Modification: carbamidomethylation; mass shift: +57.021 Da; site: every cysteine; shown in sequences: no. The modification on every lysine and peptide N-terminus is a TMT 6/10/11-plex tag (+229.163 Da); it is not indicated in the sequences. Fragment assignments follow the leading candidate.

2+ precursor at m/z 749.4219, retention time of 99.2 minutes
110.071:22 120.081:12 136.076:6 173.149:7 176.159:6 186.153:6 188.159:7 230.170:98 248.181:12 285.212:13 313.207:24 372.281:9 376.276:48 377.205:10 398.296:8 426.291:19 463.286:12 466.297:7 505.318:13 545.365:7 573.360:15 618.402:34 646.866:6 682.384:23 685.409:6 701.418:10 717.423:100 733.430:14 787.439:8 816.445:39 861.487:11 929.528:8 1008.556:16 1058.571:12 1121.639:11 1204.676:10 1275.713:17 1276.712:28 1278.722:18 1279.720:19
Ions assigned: 376.276 -> y1 +K, 505.318 -> y2 +E, 618.402 -> y3 +L, 733.430 -> y4 +D, 861.487 -> y5 +Q, 1008.556 -> y6 +F, 1121.639 -> y7 +L, 377.205 -> b1 +M[Oxidation], 426.291 -> b2-CH4SO, 573.360 -> b3-CH4SO, 701.418 -> b4-CH4SO, 816.445 -> b5-CH4SO, 929.528 -> b6-CH4SO, 1058.571 -> b7-CH4SO, 717.423 -> precursor-CH4SO^2+, 120.081 -> imm F, 230.170 -> cleaved tag
Ranked matches:
1) M[Oxidation]LFQDLEK (99%)
PTMs: oxidation on M1 | Formula: C62[13C]8H114N12[15N]2O19S | Calculated monoisotopic mass: 1496.8314 Da | Mass error: -1.5 ppm | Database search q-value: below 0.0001 | Source protein: Glutamate receptor 1 (Gria1, P23818) | Protein positions: 187-194 | Species: Mus musculus | Residues whose order the peaks leave open: none

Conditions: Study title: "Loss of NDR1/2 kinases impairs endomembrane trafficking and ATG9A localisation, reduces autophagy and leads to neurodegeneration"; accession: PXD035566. organism=Mus musculus. The study asks how loss of the kinases NDR1 and NDR2 in neurons affects brain proteostasis, endocytosis and autophagy. Hippocampi from five neuron-specific Ndr1/2 double knockout mice and five control littermates at postnatal day 20 were TMT 10-plex labelled and analysed for total proteome and phosphoproteome. Only two runs are deposited: one high-pH fraction of the total proteome acquired with two fragmentation methods. The sample: strain: C57BL/6J background; material: hippocampus; time: postnatal day 20; extract: total proteome (phospho-enrichment flow-through), high-pH reversed-phase fraction; tmt mix: 5 control and 5 Ndr1/2 double knockout hippocampi; fraction: high-pH fraction 4. The protein sample was treated with trypsin for digestion. MS/MS on Orbitrap Eclipse, fragmentation by HCD.